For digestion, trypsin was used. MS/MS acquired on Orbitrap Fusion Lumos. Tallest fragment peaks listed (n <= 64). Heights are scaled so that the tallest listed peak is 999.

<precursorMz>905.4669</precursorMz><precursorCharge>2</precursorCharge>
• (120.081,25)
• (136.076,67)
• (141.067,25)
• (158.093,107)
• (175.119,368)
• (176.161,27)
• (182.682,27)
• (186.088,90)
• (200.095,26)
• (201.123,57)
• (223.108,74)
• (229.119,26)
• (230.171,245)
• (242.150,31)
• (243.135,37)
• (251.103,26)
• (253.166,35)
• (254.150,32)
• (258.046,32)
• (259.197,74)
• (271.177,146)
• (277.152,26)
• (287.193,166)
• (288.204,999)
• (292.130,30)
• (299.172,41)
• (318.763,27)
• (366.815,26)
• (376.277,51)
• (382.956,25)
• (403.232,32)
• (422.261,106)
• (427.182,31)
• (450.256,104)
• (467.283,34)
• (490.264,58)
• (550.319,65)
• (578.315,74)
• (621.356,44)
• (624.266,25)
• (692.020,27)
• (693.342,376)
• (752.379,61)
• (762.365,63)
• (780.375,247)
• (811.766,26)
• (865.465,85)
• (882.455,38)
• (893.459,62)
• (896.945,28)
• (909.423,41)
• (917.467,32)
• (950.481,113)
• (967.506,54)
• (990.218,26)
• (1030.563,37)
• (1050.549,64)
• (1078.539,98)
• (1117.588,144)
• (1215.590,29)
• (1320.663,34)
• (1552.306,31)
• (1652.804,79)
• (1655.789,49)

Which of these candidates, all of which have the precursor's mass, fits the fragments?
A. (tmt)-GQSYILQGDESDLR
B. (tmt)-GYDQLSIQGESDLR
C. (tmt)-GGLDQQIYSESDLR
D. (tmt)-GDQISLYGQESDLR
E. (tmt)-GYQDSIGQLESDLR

The answer is E, (tmt)-GYQDSIGQLESDLR. Series b and y, matched ions: 7 for A, 12 for B, 7 for C, 7 for D and 17 for E.

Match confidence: high
What each peak is: 136.076 [imm Y]; 158.093 [y1-NH3]; 175.119 [y1]; 186.088 [int. GQ]; 201.123 [int. SI]; 229.119 [int. DL]; 230.171 [cleaved tag]; 242.150 [int. QL]; 243.135 [int. LE]; 259.197 [a1]; 271.177 [y2-NH3]; 287.193 [b1]; 288.204 [y2]; 292.130 [int. YQ]; 299.172 [int. IGQ]; 403.232 [y3]; 422.261 [a2]; 450.256 [b2]; 490.264 [y4]; 550.319 [a3]; 578.315 [b3]; 693.342 [b4]; 752.379 [a5]; 762.365 [y13²⁺]; 780.375 [b5]; 865.465 [a6]; 893.459 [b6]; 896.945 [p-NH3²⁺]; 917.467 [y8]; 950.481 [b7]; 1030.563 [y9]; 1050.549 [a8]; 1078.539 [b8]; 1117.588 [y10]; 1215.590 [y11-NH3]; 1320.663 [b10]